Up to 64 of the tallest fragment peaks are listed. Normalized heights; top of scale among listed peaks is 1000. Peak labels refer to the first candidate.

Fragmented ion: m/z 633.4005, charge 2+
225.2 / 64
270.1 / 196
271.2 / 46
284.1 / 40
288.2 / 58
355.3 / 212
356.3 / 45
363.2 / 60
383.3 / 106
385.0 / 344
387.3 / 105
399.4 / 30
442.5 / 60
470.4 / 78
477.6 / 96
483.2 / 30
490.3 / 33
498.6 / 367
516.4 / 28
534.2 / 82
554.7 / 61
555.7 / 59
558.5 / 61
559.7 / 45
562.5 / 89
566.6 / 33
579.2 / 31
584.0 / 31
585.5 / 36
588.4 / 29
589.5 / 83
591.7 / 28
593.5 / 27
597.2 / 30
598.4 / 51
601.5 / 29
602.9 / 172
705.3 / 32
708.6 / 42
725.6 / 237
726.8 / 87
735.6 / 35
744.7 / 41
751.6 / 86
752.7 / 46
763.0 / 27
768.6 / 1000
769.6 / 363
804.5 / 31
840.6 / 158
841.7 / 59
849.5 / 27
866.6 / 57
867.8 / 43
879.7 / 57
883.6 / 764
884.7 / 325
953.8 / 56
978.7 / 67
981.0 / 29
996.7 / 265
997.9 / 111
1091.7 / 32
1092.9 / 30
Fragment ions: 288.2 is y2 +IR | 387.3 is y3 +V | 558.5 is y4 +K[+43.0058] | 768.6 is y6 +PL | 385.0 is y6++ | 883.6 is y7 +D | 996.7 is y8 +I | 270.1 is b3 +VGI | 383.3 is b4 +I | 498.6 is b5 +D | 708.6 is b7 +PL | 879.7 is b8 +K[+43.0058] | 751.6 is y6-NH3 | 866.6 is y7-NH3 | 355.3 is a4 | 470.4 is a5 | 752.7 is y6-NH3 iso1 | 769.6 is y6 iso1 | 884.7 is y7 iso1
Ranking:
- VGIIDPLK[+43.0058]VIR (prob. 90%)
Formula: C58H104N16O15
Calculated mass: 1264.7867 Da
Error: -0.2 ppm
Backbone bonds with an ion: 6 of 10
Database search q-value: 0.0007
Order not shown by the fragments: V1-I3, P6-L7, I10-R11

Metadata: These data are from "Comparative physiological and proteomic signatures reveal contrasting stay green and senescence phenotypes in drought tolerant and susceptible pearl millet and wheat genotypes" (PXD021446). Species in the dataset: Triticum aestivum and [Pennisetum] glaucum subsp. monodii. Recorded for this sample: extract: total protein, SDS-PAGE pre-fractionated, in-gel tryptic digest. Protease for the digest: trypsin. Fragmentation was carried out by CID, with LTQ Orbitrap Elite as the instrument. Fragment masses are of low resolution, good to about 0.5 m/z.